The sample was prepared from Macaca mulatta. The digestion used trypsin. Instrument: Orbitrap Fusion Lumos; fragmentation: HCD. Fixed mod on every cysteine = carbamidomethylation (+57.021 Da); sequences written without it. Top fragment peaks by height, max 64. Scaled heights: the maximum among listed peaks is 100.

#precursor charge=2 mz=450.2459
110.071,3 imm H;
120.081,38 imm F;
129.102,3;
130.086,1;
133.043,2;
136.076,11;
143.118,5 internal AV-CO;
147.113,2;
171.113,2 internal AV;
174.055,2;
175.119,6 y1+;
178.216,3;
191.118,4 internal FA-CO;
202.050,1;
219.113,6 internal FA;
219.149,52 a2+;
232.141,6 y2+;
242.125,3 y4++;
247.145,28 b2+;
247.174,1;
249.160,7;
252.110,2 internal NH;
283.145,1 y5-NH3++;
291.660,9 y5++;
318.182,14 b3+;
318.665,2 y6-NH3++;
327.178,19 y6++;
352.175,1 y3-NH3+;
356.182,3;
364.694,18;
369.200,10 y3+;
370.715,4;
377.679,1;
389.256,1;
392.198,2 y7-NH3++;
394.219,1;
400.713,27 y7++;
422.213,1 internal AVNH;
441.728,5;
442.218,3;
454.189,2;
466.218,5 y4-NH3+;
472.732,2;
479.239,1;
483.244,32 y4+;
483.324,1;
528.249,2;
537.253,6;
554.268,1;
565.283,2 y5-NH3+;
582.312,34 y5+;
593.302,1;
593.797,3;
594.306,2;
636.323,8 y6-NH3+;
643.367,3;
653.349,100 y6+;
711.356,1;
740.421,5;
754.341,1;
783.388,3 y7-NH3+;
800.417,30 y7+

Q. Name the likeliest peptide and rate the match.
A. VFAVNHGR
Confidence in the match: high

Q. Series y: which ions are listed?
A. y1, y2, y3, y4, y5, y6 and y7.

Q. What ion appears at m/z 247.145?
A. It is b2+ at m/z 247.145: the first 2 residues (VF), charge 1+.

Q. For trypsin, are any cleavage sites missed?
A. The peptide contains none.

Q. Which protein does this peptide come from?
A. Fibronectin (FN1, G7N8U7), residues 977 to 984.